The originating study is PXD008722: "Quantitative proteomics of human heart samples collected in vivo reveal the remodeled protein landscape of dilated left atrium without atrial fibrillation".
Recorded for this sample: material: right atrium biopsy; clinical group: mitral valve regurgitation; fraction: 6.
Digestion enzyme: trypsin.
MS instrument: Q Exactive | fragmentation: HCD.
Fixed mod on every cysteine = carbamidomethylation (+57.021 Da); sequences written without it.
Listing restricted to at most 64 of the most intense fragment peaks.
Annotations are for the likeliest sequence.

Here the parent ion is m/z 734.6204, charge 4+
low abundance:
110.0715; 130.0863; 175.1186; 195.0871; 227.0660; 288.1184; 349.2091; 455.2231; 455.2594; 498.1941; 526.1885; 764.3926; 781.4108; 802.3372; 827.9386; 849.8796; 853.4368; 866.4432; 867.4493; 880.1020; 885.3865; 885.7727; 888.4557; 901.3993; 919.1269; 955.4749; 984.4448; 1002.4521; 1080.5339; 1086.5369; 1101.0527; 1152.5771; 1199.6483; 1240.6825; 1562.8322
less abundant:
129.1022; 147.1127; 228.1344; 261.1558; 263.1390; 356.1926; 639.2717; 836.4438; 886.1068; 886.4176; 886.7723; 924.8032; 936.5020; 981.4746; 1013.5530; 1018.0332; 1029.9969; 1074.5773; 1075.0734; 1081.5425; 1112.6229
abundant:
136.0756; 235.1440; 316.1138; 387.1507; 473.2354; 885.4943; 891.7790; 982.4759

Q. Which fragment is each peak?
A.
y1 +K	147.11
y2 +N	261.16
y4 +PN[Deamidated]	473.24
y6 +YK	764.39
y14^2+	836.44
y16^2+ +TV	936.50
y17^2+ +Y	1018.03
y18^2+ +L	1074.58
y20^3+ +GH	781.41
y22^3+ +SE	853.44
y23^3+ +D	891.78
y24^3+ +V	924.80
b2 +YV	263.14
b8	901.40
b18^2+	1030.00
b19^2+ +I	1086.54
y1-H2O	129.10
y1-NH3	130.09
y4-H2O	455.22
a2	235.14
internal GH	195.09
internal NI	228.13
imm(H)	110.07
imm(Y)	136.08
y18^2+ isotope	1075.07

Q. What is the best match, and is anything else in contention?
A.
1) YVDSEGHLYTVPIREQGNIYKPN[Deamidated]NK | 0.95

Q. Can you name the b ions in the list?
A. b2, b8, b18 and b19.

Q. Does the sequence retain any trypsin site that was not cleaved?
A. 1: after R14.